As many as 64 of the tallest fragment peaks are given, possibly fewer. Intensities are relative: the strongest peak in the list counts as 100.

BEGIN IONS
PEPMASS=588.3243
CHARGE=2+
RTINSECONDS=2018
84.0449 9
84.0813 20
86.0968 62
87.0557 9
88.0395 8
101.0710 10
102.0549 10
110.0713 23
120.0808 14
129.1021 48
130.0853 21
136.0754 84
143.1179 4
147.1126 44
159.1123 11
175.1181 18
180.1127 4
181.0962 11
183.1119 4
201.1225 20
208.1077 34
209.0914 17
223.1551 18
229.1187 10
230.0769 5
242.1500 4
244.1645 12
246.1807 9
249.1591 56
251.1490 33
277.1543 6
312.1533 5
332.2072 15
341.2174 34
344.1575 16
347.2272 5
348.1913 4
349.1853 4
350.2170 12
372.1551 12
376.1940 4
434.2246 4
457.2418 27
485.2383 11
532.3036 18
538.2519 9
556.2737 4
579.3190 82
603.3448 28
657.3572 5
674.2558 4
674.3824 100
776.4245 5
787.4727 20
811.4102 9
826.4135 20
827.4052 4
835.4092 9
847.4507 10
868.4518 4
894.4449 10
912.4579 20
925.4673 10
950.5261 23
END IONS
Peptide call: QPYIAAANTVK [99%]
Mods: none
Chemical formula: C53H86N14O16
Intensity explained: 67%
Cleavages seen: 8 of 10
Stretches of unproven order: Q1-P2, A7-N8
Peak identities:
y7: 674.38
imm. Y: 136.08
precursor-H2O++: 579.32
imm. L/I: 86.10
YI-CO internal: 249.16
y1-H2O: 129.10
y1: 147.11
b2-H2O: 208.11
y6: 603.34
y9: 950.53
y1-NH3: 130.09
b9-H2O: 912.46
TV internal: 201.12
y8: 787.47
imm. K-NH3: 84.08
y5: 532.30
b2-NH3: 209.09
b3-NH3: 372.16
b4-NH3: 485.24
a1: 101.07
imm. Q-NH3: 84.04
y2: 246.18
imm. N: 87.06
b8-H2O: 811.41
YI internal: 277.15
y7-NH3: 657.36
y3: 347.23
b5-NH3: 556.27
TV-H2O internal: 183.11
YIA internal: 348.19
Further peaks fit a co-eluting peptide: HLVPC(cam)VEPPK (2+), giving y2 244.16, b2 251.15, y3 341.22, b3 350.22, y7 826.41, b7 835.41

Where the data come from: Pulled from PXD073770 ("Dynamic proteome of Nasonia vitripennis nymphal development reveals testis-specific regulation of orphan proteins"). This one is from Nasonia vitripennis. Digestion of the proteins employed trypsin. Acquisition instrument: Q Exactive HF.